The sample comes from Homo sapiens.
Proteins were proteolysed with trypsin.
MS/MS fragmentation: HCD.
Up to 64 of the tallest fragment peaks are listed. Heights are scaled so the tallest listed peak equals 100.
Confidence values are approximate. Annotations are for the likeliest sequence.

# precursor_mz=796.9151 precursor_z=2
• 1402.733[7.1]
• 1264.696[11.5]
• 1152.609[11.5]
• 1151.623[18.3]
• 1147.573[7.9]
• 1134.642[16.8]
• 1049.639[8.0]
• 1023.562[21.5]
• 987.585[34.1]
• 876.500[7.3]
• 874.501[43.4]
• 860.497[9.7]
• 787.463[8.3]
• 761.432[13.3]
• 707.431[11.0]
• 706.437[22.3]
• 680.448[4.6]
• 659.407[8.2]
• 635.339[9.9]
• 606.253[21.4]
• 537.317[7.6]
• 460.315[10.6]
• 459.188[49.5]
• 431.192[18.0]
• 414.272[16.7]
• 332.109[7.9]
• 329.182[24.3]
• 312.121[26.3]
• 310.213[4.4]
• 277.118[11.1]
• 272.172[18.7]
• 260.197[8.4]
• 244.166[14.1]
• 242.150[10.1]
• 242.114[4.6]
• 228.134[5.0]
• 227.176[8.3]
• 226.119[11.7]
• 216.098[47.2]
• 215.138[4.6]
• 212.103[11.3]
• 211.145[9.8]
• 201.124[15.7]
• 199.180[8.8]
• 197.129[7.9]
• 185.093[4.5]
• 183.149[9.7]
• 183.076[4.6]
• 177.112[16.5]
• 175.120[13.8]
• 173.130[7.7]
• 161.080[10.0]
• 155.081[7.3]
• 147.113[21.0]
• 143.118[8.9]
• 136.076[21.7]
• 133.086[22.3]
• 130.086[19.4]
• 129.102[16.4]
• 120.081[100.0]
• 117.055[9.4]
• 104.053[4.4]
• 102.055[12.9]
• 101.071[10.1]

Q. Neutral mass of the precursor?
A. From (m/z − 1.00728) × 2 we get 1591.816 Da.

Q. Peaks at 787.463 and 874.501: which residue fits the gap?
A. The gap comes to 87.038. The residue that fits is serine (S), residue mass 87.032.

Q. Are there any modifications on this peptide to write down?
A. Yes, it has cyclisation to pyroglutamate on the N-terminus.

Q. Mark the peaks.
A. 147.11 is y1, 260.20 is y2, 460.32 is y4, 659.41 is y6, 787.46 is y7, 874.50 is y8, 987.59 is y9, 1134.64 is y10, 183.08 is b2, 312.12 is b3, 459.19 is b4, 606.25 is b5, 129.10 is y1-H2O, 130.09 is y1-NH3, 1264.70 is y11-NH3, 155.08 is a2, 431.19 is a4, 329.18 is internal-LSQ, 101.07 is imm(Q), 102.06 is imm(E), 120.08 is imm(F)

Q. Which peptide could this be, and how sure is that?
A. [-17.0265]-QAEFFLSQQASLLK - 90%

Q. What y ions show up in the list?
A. y1, y2, y4, y6, y7, y8, y9 and y10.

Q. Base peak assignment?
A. m/z 120.081 is identified as imm(F), representing the immonium ion of phenylalanine.